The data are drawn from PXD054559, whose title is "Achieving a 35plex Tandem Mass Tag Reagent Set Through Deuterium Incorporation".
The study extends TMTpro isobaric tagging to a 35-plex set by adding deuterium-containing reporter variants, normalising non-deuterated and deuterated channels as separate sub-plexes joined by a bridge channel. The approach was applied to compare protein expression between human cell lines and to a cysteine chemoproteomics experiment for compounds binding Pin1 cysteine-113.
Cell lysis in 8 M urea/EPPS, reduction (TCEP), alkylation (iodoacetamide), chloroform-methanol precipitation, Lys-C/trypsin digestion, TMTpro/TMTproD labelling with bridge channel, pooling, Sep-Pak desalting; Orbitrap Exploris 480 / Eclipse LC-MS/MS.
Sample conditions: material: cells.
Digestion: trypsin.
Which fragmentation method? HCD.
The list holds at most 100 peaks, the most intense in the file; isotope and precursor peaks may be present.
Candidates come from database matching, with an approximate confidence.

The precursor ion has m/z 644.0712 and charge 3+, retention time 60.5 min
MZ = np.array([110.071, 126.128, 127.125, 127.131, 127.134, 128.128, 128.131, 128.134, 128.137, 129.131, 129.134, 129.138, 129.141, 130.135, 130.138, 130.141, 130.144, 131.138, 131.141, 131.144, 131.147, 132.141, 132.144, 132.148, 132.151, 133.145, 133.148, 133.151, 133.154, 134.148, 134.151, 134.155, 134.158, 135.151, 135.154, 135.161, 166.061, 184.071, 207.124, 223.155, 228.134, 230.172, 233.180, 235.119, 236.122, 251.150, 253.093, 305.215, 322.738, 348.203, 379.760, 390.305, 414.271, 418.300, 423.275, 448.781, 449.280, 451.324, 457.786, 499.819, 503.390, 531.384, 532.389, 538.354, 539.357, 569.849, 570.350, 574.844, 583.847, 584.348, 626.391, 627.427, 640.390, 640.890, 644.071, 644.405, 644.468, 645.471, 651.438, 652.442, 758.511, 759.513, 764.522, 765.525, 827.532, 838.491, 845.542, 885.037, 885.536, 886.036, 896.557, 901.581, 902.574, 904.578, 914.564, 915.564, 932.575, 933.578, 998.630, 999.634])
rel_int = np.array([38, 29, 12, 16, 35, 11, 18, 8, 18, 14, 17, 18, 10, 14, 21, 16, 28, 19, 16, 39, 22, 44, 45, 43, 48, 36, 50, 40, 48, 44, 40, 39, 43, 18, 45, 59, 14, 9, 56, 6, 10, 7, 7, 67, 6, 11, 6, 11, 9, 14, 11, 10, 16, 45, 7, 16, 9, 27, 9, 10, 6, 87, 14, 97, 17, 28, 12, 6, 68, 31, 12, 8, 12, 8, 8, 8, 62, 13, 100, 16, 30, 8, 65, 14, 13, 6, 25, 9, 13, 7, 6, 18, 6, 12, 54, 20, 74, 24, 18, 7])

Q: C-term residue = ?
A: Lysine, written K.

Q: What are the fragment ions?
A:
| m/z | ion |
|---|---|
| 110.071 | Imm-H |
| 126.128 | reporter |
| 127.125 | reporter |
| 127.131 | reporter |
| 127.134 | reporter |
| 128.128 | reporter |
| 128.131 | reporter |
| 128.134 | reporter |
| 128.137 | reporter |
| 129.131 | reporter |
| 129.134 | reporter |
| 129.138 | reporter |
| 129.141 | reporter |
| 130.135 | reporter |
| 130.138 | reporter |
| 130.141 | reporter |
| 130.144 | reporter |
| 131.138 | reporter |
| 131.141 | reporter |
| 131.144 | reporter |
| 131.147 | reporter |
| 132.141 | reporter |
| 132.144 | reporter |
| 132.148 | reporter |
| 132.151 | reporter |
| 133.145 | reporter |
| 133.148 | reporter |
| 133.151 | reporter |
| 133.154 | reporter |
| 134.148 | reporter |
| 134.151 | reporter |
| 134.155 | reporter |
| 134.158 | reporter |
| 135.151 | reporter |
| 135.154 | reporter |
| 135.161 | reporter |
| 207.124 | PH-CO internal |
| 223.155 | HL-CO internal |
| 228.134 | IN internal |
| 235.119 | PH internal |
| 236.122 | PH internal iso1 |
| 251.150 | HL internal |
| 305.215 | intact tag |
| 348.203 | PHL internal |
| 390.305 | a1 |
| 418.300 | b1 |
| 451.324 | y1 |
| 499.819 | y6^2 |
| 503.390 | a2 |
| 531.384 | b2 |
| 532.389 | b2 iso1 |
| 538.354 | y2 |
| 539.357 | y2 iso1 |
| 574.844 | b8-H2O^2 |
| 583.847 | b8^2 |
| 584.348 | b8^2 iso1 |
| 640.390 | b9^2 |
| 640.890 | b9^2 iso1 |
| 644.071 | precursor^3 |
| 644.405 | precursor^3 iso1 |
| 651.438 | y3 |
| 652.442 | y3 iso1 |
| 758.511 | b4 |
| 759.513 | b4 iso1 |
| 764.522 | y4 |
| 765.525 | y4 iso1 |
| 827.532 | b5-H2O |
| 845.542 | b5 |
| 901.581 | y5 |
| 904.578 | a6 |
| 914.564 | b6-H2O |
| 915.564 | b6-H2O iso1 |
| 932.575 | b6 |
| 933.578 | b6 iso1 |
| 998.630 | y6 |
| 999.634 | y6 iso1 |

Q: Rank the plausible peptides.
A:
  (+304.21)-LIINSSPHLISK(+304.21) (99%)